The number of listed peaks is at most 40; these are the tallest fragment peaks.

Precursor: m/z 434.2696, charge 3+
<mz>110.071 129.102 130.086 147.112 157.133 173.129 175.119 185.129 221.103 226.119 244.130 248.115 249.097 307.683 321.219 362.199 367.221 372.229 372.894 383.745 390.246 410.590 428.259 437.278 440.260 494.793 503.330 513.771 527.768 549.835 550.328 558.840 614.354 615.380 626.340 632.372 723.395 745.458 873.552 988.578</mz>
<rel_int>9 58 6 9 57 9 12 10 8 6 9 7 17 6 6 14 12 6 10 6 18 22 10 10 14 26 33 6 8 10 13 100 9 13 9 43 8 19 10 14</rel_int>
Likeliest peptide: ALKDKIELSKR
P(correct): 0.99
Also possible: none found
PTMs: none
Formula: C57H105N17O17
Share of listed intensity explained: 65%
Bonds covered: 9 of 10
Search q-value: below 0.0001
Species: Akkermansia muciniphila
Stretches of unproven order: S9-K10
What each peak is: 175.119 y1 | 390.246 y3 | 503.330 y4 | 632.372 y5 | 745.458 y6 | 873.552 y7 | 437.278 y7^2+ | 988.578 y8 | 494.793 y8^2+ | 558.840 y9^2+ | 372.894 y9^3+ | 615.380 y10^2+ | 410.590 y10^3+ | 185.129 b2 | 307.683 y5-18^2+ | 549.835 y9-18^2+ | 550.328 y9-17^2+ | 157.133 a2 | 244.130 int(KD)

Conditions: The biological material was derived from Akkermansia muciniphila ATCC BAA-835. Recorded for this sample: strain: MucT (ATCC BAA-835); material: cells; medium: basal medium; treatment: vehicle control; time: 21 h. Digested with trypsin. Fragmentation by HCD; spectra measured on Orbitrap Exploris 480.